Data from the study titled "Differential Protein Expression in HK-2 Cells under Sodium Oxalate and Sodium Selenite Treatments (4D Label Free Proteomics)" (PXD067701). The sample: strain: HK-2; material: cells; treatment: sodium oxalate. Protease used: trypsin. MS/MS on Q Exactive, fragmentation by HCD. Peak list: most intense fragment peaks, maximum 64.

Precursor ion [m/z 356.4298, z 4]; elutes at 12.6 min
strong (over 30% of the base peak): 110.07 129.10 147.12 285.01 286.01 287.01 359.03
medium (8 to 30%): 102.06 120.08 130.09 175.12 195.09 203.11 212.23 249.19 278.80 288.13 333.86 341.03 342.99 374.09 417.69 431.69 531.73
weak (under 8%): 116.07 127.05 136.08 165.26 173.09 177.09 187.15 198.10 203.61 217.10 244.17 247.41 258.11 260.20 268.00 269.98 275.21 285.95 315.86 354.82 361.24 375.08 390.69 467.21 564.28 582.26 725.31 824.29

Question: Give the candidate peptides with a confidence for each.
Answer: HGTHEYHAETIK
Certainty: confident, 99%

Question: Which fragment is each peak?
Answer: 102.06 is imm E, 110.07 is imm H, 129.10 is y1-H2O, 130.09 is y1-NH3, 136.08 is imm Y, 147.12 is y1, 195.09 is b2, 217.10 is b4++, 260.20 is y2, 288.13 is b7+++, 354.82 is b9+++, 361.24 is y3, 431.69 is b7++, 467.21 is b8++, 531.73 is b9++, 564.28 is y9++, 582.26 is b10++, 725.31 is b6

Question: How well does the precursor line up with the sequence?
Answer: The m/z calculates to 356.4245, so the error is +15.0 ppm.

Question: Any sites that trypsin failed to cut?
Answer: None present.